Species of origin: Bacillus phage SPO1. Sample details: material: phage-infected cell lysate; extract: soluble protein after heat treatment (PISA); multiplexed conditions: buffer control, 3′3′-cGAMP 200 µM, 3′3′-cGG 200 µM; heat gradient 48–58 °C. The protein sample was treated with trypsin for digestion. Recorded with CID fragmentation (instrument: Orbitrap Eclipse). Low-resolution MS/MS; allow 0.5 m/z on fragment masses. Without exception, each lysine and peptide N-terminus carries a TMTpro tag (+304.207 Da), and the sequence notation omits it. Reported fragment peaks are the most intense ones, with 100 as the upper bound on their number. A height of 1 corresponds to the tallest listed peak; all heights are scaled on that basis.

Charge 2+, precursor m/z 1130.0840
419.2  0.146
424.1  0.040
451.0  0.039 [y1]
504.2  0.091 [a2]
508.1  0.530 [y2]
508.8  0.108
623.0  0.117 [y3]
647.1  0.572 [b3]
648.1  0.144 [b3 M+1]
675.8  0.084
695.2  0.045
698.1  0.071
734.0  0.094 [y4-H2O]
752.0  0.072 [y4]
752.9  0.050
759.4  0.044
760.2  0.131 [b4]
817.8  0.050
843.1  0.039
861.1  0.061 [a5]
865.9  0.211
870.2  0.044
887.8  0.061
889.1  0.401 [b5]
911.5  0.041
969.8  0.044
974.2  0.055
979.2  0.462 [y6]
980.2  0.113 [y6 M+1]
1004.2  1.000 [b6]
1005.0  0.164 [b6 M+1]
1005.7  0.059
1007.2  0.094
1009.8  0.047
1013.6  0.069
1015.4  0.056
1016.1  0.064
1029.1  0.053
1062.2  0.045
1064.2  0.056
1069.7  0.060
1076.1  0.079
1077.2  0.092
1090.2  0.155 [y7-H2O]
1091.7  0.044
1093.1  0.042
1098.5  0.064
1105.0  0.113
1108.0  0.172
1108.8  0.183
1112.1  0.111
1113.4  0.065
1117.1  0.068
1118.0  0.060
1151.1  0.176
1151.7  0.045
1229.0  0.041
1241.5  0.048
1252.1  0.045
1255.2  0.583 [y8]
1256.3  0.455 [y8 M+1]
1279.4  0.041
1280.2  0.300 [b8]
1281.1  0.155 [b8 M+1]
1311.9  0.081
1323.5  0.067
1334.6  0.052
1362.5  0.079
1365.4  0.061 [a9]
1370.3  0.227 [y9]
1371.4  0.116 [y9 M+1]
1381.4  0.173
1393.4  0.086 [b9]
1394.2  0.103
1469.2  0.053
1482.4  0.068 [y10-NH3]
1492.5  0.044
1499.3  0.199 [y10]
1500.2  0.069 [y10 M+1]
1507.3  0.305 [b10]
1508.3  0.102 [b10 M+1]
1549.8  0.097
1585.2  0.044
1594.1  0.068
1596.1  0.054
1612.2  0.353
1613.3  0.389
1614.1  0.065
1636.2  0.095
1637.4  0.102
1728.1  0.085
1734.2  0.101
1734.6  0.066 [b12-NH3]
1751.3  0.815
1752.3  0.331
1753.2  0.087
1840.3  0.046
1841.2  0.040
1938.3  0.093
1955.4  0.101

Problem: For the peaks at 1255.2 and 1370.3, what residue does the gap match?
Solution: The difference is 115.1, which corresponds to aspartate (D), residue mass 115.0.

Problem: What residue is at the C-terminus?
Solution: Lysine, symbol K.

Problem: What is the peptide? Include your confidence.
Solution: NIDLEDFELNEDGK (99%)

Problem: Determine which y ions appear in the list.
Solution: y1, y2, y3, y4, y6, y8, y9 and y10.

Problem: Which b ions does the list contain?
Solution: b3, b4, b5, b6, b8, b9 and b10.

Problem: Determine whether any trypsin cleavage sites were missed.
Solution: No.